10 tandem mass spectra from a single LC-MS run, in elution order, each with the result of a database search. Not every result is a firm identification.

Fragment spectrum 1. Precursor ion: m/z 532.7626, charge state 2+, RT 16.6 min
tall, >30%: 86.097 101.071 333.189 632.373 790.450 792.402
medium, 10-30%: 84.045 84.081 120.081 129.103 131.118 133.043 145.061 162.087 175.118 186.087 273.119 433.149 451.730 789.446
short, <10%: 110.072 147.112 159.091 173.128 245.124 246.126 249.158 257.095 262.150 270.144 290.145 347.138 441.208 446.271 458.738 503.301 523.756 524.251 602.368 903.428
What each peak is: Q-NH3 immonium = 84.05; L/I immonium = 86.10; Q immonium = 101.07; C(cam) immonium = 133.04; b2 = 145.06; y1 = 175.12; int(GQ) = 186.09; a3 = 245.12; y2 = 262.15; b3 = 273.12; y3 = 333.19; int(C[+57.0215]VS) = 347.14; b4 = 433.15; y4 = 446.27; y8-H2O^2 = 451.73; parent-H2O^2 = 523.76; parent-NH3^2 = 524.25; y6 = 632.37; y7 = 792.40; y8-NH3 = 903.43
Leading candidate: SGQC[+57.0215]VSIASR
Estimated confidence: very high
PTMs: carbamidomethylation on C4; Bonds covered: 7 of 9; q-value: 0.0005; Precursor neutral mass: 1063.511 Da

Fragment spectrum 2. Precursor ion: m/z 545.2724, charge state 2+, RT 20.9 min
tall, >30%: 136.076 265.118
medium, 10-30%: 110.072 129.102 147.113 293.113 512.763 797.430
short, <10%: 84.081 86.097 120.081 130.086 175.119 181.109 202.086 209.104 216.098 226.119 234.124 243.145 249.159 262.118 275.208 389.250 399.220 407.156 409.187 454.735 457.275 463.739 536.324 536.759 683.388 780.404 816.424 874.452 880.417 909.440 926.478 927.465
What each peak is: K-NH3 immonium = 84.08; F immonium = 120.08; y1-H2O = 129.10; y1-NH3 = 130.09; Y immonium = 136.08; y1 = 147.11; int(NF-CO) = 234.12; int(NK) = 243.15; int(NF) = 262.12; a2 = 265.12; y2 = 275.21; b2 = 293.11; y3 = 389.25; y6^2 = 399.22; b3 = 407.16; int(NFF) = 409.19; y7-H2O^2 = 454.74; y7^2 = 463.74; y4 = 536.32; parent-NH3^2 = 536.76; y5 = 683.39; y6-NH3 = 780.40; y6 = 797.43; y7-NH3 = 909.44; y7 = 926.48
Leading candidate: YENFFNKK
Estimated confidence: very high
PTMs: none; Bonds covered: 7 of 7; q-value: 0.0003; Precursor neutral mass: 1088.530 Da

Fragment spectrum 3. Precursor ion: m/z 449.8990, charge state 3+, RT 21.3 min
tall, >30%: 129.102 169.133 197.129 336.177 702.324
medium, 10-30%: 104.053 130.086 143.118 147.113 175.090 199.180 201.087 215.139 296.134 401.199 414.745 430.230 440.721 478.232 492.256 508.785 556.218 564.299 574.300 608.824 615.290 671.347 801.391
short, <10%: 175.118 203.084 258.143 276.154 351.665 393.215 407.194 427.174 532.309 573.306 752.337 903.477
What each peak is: M immonium = 104.05; y1-H2O = 129.10; y1-NH3 = 130.09; y1 = 147.11; a2 = 175.09; b2 = 203.08; y2-H2O = 258.14; y2 = 276.15; y8^2 = 508.79; y4 = 532.31; y9-H2O^2 = 564.30; y9^2 = 573.31; y10^2 = 608.82; y7 = 903.48
Leading candidate: MAELEEIKQEK
Estimated confidence: very high
PTMs: none; Bonds covered: 7 of 10; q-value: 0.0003; Precursor neutral mass: 1346.675 Da

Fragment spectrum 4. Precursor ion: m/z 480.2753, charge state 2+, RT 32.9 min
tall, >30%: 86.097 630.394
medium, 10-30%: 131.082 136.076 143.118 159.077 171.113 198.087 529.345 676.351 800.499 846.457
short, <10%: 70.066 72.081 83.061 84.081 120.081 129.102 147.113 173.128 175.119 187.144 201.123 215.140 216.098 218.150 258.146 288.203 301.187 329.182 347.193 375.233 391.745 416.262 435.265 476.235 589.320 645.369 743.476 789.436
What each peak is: K-NH3 immonium = 84.08; L/I immonium = 86.10; y1-H2O = 129.10; a2 = 143.12; y1 = 147.11; b2 = 171.11; y2-NH3 = 201.12; y2 = 218.15; int(GLS) = 258.15; y3-H2O = 329.18; y3 = 347.19; y4 = 476.24; y5 = 589.32; y6 = 676.35; y7 = 789.44; y8 = 846.46
Leading candidate: LGLSLEEAK
Estimated confidence: very high
PTMs: none; Bonds covered: 8 of 8; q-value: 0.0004; Precursor neutral mass: 958.536 Da
Apparently also in the isolation window: ASGLTIQLR/2 at m/z 479.79, with b2 = 159.08; y1 = 175.12; b3 = 216.10; y2 = 288.20; y3 = 416.26; y4 = 529.35; y5 = 630.39; y6 = 743.48; y7 = 800.50

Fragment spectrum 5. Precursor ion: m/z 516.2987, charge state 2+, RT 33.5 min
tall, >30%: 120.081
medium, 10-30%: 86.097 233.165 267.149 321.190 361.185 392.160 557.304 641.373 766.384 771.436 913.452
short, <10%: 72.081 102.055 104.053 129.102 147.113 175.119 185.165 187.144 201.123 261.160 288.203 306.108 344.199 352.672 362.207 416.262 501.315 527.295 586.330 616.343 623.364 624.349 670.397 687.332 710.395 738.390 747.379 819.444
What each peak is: L/I immonium = 86.10; F immonium = 120.08; y1-H2O = 129.10; y1 = 147.11; a2 = 233.17; b2 = 261.16; b3-H2O = 344.20; b3 = 362.21; y5 = 557.30; y7 = 771.44
Leading candidate: FLTLPNAQK
Estimated confidence: very high
PTMs: none; Bonds covered: 4 of 8; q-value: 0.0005; Precursor neutral mass: 1030.583 Da

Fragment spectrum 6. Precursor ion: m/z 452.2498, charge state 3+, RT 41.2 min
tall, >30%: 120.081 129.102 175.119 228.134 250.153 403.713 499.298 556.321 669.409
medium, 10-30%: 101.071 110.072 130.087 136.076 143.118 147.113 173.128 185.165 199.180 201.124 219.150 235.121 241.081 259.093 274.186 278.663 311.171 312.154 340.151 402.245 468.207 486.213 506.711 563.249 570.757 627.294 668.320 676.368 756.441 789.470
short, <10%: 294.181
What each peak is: Q immonium = 101.07; int(LS-CO) = 173.13; y1 = 175.12; int(LS) = 201.12; int(VQ) = 228.13; b2-H2O = 241.08; y4^2 = 250.15; b2 = 259.09; y2 = 274.19; y5^2 = 278.66; b3-H2O = 340.15; y3 = 402.25; b4-H2O = 468.21; y4 = 499.30; y5 = 556.32; b6-H2O = 668.32; y6 = 669.41; y7 = 756.44
Leading candidate: EEVQLSLGPQVR
Estimated confidence: very high
PTMs: none; Bonds covered: 8 of 11; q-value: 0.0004; Precursor neutral mass: 1353.728 Da

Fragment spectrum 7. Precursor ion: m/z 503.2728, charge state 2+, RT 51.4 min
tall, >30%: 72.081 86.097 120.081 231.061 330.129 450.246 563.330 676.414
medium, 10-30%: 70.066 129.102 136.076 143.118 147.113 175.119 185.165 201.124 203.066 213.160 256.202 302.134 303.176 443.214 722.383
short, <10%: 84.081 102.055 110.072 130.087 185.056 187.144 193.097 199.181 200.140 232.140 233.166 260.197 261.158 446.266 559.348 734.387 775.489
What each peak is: V immonium = 72.08; L/I immonium = 86.10; F immonium = 120.08; y1 = 175.12; int(VI-CO) = 185.17; a2 = 203.07; int(VI) = 213.16; b2 = 231.06; y2 = 232.14; int(LF-CO) = 233.17; int(LF) = 261.16; a3 = 302.13; y3 = 303.18; b3 = 330.13; b4 = 443.21; y4 = 450.25; y5 = 563.33; y6 = 676.41; y7 = 775.49
Leading candidate: DDVILFAGR
Estimated confidence: low
Lower-ranked matches: DDVIIFAGR [low]
Precursor neutral mass: 1004.531 Da

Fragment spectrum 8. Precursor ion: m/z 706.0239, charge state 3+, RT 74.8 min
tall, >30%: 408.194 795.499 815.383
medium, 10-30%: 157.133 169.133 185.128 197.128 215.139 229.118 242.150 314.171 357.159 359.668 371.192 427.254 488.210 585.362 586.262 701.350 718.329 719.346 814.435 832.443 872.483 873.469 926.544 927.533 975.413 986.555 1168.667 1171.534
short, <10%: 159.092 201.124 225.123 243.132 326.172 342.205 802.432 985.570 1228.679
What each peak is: int(PV-CO) = 169.13; int(PV) = 197.13; a2 = 201.12; int(TI) = 215.14; int(EL-H2O) = 225.12; b2 = 229.12; int(EL) = 243.13; b3 = 342.21; int(PVC[+57.0215]) = 357.16; y7^2 = 359.67; y8^2 = 408.19; y9^2 = 488.21; b6-H2O = 701.35; y7 = 718.33; b7-H2O = 814.44; y8 = 815.38; b7 = 832.44; y9 = 975.41; y11 = 1171.53
Leading candidate: VELFETIIPVC[+57.0215]PPAC[+57.0215]GSAR
Estimated confidence: high
PTMs: carbamidomethylation on C11 and carbamidomethylation on C15; Bonds covered: 7 of 18; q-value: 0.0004; Precursor neutral mass: 2115.050 Da

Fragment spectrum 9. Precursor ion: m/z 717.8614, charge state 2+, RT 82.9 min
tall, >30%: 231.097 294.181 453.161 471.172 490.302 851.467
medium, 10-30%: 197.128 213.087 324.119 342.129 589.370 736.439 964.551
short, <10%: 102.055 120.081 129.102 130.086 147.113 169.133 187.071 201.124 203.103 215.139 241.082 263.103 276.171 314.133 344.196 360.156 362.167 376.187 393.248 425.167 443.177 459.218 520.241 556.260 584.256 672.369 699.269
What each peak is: E immonium = 102.06; F immonium = 120.08; y1-H2O = 129.10; y1-NH3 = 130.09; y1 = 147.11; int(VP-CO) = 169.13; int(VP) = 197.13; int(ET-CO) = 203.10; a2 = 213.09; int(ET) = 231.10; b2 = 241.08; int(DF) = 263.10; y2-H2O = 276.17; y2 = 294.18; a3 = 314.13; b3-H2O = 324.12; b3 = 342.13; int(FVP) = 344.20; int(IDF) = 376.19; y3 = 393.25; a4 = 443.18; b4-H2O = 453.16; b4 = 471.17; y4 = 490.30; a5 = 556.26; b5 = 584.26; y5 = 589.37; y6 = 736.44; y7 = 851.47; y8 = 964.55
Leading candidate: [-17.0265]-QETEIDFVPVFK
Estimated confidence: very high
PTMs: cyclisation to pyroglutamate on the N-terminus; Bonds covered: 10 of 11; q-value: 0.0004; Precursor neutral mass: 1433.708 Da

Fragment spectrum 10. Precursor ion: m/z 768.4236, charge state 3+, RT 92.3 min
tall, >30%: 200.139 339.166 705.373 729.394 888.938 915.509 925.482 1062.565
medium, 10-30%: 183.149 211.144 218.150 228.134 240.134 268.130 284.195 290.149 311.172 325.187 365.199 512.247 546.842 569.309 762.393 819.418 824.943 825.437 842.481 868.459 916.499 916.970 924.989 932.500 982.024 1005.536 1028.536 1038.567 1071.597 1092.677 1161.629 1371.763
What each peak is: int(LP-CO) = 183.15; a2 = 200.14; int(LP) = 211.14; y2 = 218.15; b2 = 228.13; b3 = 325.19; y6^2 = 365.20; int(PWLD) = 512.25; y6 = 729.39; b7 = 762.39; b8 = 819.42; y7 = 842.48; b9 = 932.50; y8 = 1005.54; y19^2 = 1038.57; y9 = 1062.57; y10 = 1161.63; y12 = 1371.76
Leading candidate: NLPPGPWGLPIVGYLPWLDAK
Estimated confidence: very high
PTMs: none; Bonds covered: 11 of 20; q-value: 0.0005; Precursor neutral mass: 2302.249 Da

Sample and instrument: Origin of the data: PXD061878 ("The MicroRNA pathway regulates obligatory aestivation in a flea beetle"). Biological source: Psylliodes chrysocephalus. Sample details: material: whole body, adult females (pool of 4). Digestion was done with trypsin. Data were collected with HCD fragmentation on Q Exactive.